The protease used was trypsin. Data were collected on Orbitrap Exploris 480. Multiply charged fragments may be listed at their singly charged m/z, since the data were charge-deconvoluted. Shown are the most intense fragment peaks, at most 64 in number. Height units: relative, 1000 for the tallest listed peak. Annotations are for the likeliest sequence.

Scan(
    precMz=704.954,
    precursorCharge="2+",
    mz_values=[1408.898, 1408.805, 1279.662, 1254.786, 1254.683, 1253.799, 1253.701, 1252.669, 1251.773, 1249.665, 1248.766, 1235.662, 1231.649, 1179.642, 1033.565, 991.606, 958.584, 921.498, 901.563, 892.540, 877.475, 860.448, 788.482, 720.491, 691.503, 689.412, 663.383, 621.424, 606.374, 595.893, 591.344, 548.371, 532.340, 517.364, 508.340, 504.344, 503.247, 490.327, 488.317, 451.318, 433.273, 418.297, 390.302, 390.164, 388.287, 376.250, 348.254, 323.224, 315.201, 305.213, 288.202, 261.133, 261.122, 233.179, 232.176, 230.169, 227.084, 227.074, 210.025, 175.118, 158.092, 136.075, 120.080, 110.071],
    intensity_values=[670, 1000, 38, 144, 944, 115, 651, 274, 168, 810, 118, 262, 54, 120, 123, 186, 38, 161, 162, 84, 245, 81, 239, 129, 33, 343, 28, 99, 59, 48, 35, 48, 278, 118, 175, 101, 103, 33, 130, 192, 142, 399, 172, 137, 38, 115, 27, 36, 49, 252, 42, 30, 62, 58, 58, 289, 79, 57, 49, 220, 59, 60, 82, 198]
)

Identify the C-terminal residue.
Lysine (K)

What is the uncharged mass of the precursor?
1407.893 Da, calculated as (m/z − 1.00728) × 2.

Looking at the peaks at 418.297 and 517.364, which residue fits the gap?
The distance between the peaks is 99.067, which fits the residue mass of valine (V), 99.068.

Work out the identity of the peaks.
y1 = 451.318, y2 = 508.340, y3 = 621.424, y4 = 720.491, y6 = 892.540, y7 = 991.606, b1 = 418.297, b2 = 517.364, b4 = 689.412, b5 = 788.482, b6 = 901.563, b7 = 958.584, y2-H2O = 490.327, a1 = 390.302, p = 1408.898, tag ion = 305.213

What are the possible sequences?
(tmtpro)-IVGDVIGK(tmtpro)
Estimated probability: 99%

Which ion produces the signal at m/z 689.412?
You are looking at b4 at m/z 689.412, which corresponds to the first 4 residues (IVGD), charge 1+.